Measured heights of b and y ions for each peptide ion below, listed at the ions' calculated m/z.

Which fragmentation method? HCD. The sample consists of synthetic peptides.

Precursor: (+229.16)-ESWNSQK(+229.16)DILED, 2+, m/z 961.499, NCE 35
359.213 (rel. int. 17) b(1)
446.245 (rel. int. 11) b(2)
632.324 (rel. int. 5) b(3)
659.861 (rel. int. 8) b(7)^2+
717.375 (rel. int. 100) b(8)^2+
746.367 (rel. int. 7) b(4)
773.917 (rel. int. 29) b(9)^2+
830.459 (rel. int. 23) b(10)^2+
833.399 (rel. int. 4) b(5)
894.980 (rel. int. 20) b(11)^2+
1089.599 (rel. int. 2) y(7)
1176.631 (rel. int. 4) y(8)
1290.674 (rel. int. 4) y(9)
1476.753 (rel. int. 2) y(10)
1563.785 (rel. int. 2) y(11)

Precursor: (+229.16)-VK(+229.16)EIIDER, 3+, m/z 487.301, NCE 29
175.119 (rel. int. 4) y(1)
304.162 (rel. int. 43) y(2)
408.273 (rel. int. 3) b(3)^2+
464.815 (rel. int. 3) b(4)^2+
521.357 (rel. int. 3) b(5)^2+
566.332 (rel. int. 1) y(7)^2+
578.871 (rel. int. 100) b(6)^2+
643.392 (rel. int. 6) b(7)^2+

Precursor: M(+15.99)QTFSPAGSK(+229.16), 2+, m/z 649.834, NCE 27
276.101 (rel. int. 36) b(2)
344.713 (rel. int. 7) y(5)^2+
376.276 (rel. int. 7) y(1)
377.149 (rel. int. 19) b(3)
388.229 (rel. int. 3) y(6)^2+
463.308 (rel. int. 5) y(2)
520.329 (rel. int. 12) y(3)
524.217 (rel. int. 7) b(4)
591.366 (rel. int. 5) y(4)
611.249 (rel. int. 19) b(5)
688.419 (rel. int. 100) y(5)
775.451 (rel. int. 43) y(6)
779.339 (rel. int. 2) b(7)
836.361 (rel. int. 2) b(8)
922.520 (rel. int. 22) y(7)
1023.567 (rel. int. 15) y(8)

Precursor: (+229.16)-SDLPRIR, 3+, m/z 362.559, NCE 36
175.119 (rel. int. 29) y(1)
271.182 (rel. int. 22) y(4)^2+
288.203 (rel. int. 11) y(2)
317.202 (rel. int. 13) b(1)
327.724 (rel. int. 57) y(5)^2+
399.737 (rel. int. 4) b(5)^2+
432.229 (rel. int. 100) b(2)
444.304 (rel. int. 1) y(3)
541.357 (rel. int. 8) y(4)
545.313 (rel. int. 10) b(3)

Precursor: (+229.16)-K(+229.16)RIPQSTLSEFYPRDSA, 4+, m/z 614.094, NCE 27
273.138 (rel. int. 10) y(5)^2+
354.669 (rel. int. 9) y(6)^2+
423.940 (rel. int. 14) b(7)^3+
428.203 (rel. int. 4) y(7)^2+
461.634 (rel. int. 25) b(8)^3+
490.645 (rel. int. 32) b(9)^3+
533.659 (rel. int. 74) b(10)^3+
536.241 (rel. int. 3) y(9)^2+
545.268 (rel. int. 100) y(5)
582.682 (rel. int. 31) b(11)^3+
635.406 (rel. int. 21) b(7)^2+
637.036 (rel. int. 9) b(12)^3+
691.948 (rel. int. 32) b(8)^2+
708.331 (rel. int. 42) y(6)
735.464 (rel. int. 15) b(9)^2+
799.985 (rel. int. 77) b(10)^2+
855.400 (rel. int. 29) y(7)
873.519 (rel. int. 49) b(11)^2+
955.051 (rel. int. 6) b(12)^2+
984.442 (rel. int. 10) y(8)
1071.474 (rel. int. 14) y(9)

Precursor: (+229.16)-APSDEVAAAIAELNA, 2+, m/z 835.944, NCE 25
204.098 (rel. int. 24) y(2)
301.207 (rel. int. 8) b(1)
317.182 (rel. int. 20) y(3)
446.225 (rel. int. 8) y(4)
517.262 (rel. int. 12) y(5)
600.319 (rel. int. 4) b(4)
630.346 (rel. int. 8) y(6)
701.383 (rel. int. 4) y(7)
729.362 (rel. int. 4) b(5)
828.430 (rel. int. 24) b(6)
899.467 (rel. int. 28) b(7)
970.504 (rel. int. 44) b(8)
1041.541 (rel. int. 100) b(9)
1154.625 (rel. int. 56) b(10)
1225.663 (rel. int. 28) b(11)
1354.705 (rel. int. 32) b(12)
1467.789 (rel. int. 8) b(13)

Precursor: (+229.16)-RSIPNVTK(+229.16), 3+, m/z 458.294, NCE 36
193.639 (rel. int. 7) b(1)^2+
237.155 (rel. int. 27) b(2)^2+
293.697 (rel. int. 12) b(3)^2+
342.224 (rel. int. 10) b(4)^2+
376.276 (rel. int. 85) y(1)
386.271 (rel. int. 11) b(1)
394.247 (rel. int. 6) y(5)^2+
399.245 (rel. int. 49) b(5)^2+
448.779 (rel. int. 12) b(6)^2+
473.303 (rel. int. 9) b(2)
477.323 (rel. int. 100) y(2)
499.303 (rel. int. 9) b(7)^2+
576.392 (rel. int. 30) y(3)
586.387 (rel. int. 17) b(3)
690.435 (rel. int. 19) y(4)
787.488 (rel. int. 16) y(5)
797.483 (rel. int. 27) b(5)
896.552 (rel. int. 4) b(6)
900.572 (rel. int. 4) y(6)
997.599 (rel. int. 3) b(7)

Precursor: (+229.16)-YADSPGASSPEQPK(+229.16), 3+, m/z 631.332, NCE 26
237.168 (rel. int. 4) y(2)^2+
301.197 (rel. int. 2) y(3)^2+
376.276 (rel. int. 5) y(1)
414.245 (rel. int. 77) y(5)^2+
457.761 (rel. int. 19) y(6)^2+
464.271 (rel. int. 3) b(2)
473.328 (rel. int. 81) y(2)
579.298 (rel. int. 22) b(3)
601.387 (rel. int. 12) y(3)
613.833 (rel. int. 29) y(10)^2+
657.349 (rel. int. 3) y(11)^2+
666.330 (rel. int. 36) b(4)
730.430 (rel. int. 7) y(4)
820.404 (rel. int. 3) b(6)
827.482 (rel. int. 100) y(5)
891.441 (rel. int. 16) b(7)
914.514 (rel. int. 16) y(6)
978.473 (rel. int. 11) b(8)
1001.547 (rel. int. 16) y(7)
1065.505 (rel. int. 35) b(9)

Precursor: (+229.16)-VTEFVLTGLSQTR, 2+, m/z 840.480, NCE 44
175.119 (rel. int. 70) y(1)
276.167 (rel. int. 19) y(2)
329.239 (rel. int. 85) b(1)
404.225 (rel. int. 10) y(3)
430.286 (rel. int. 35) b(2)
491.257 (rel. int. 15) y(4)
559.329 (rel. int. 100) b(3)
604.341 (rel. int. 7) y(5)
661.363 (rel. int. 22) y(6)
706.397 (rel. int. 99) b(4)
762.410 (rel. int. 25) y(7)
805.466 (rel. int. 82) b(5)
875.495 (rel. int. 27) y(8)
918.550 (rel. int. 25) b(6)
974.563 (rel. int. 18) y(9)
1019.597 (rel. int. 6) b(7)
1076.619 (rel. int. 10) b(8)
1121.631 (rel. int. 26) y(10)
1189.703 (rel. int. 4) b(9)
1250.674 (rel. int. 12) y(11)
1351.722 (rel. int. 33) y(12)

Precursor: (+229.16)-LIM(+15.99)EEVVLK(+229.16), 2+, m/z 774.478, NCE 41
343.254 (rel. int. 100) b(1)
344.252 (rel. int. 7) y(4)^2+
376.276 (rel. int. 57) y(1)
456.338 (rel. int. 40) b(2)
489.360 (rel. int. 46) y(2)
588.428 (rel. int. 29) y(3)
603.374 (rel. int. 4) b(3)
687.497 (rel. int. 15) y(4)
732.416 (rel. int. 3) b(4)
816.539 (rel. int. 10) y(5)
861.459 (rel. int. 8) b(5)
945.582 (rel. int. 7) y(6)
960.527 (rel. int. 4) b(6)
1059.596 (rel. int. 2) b(7)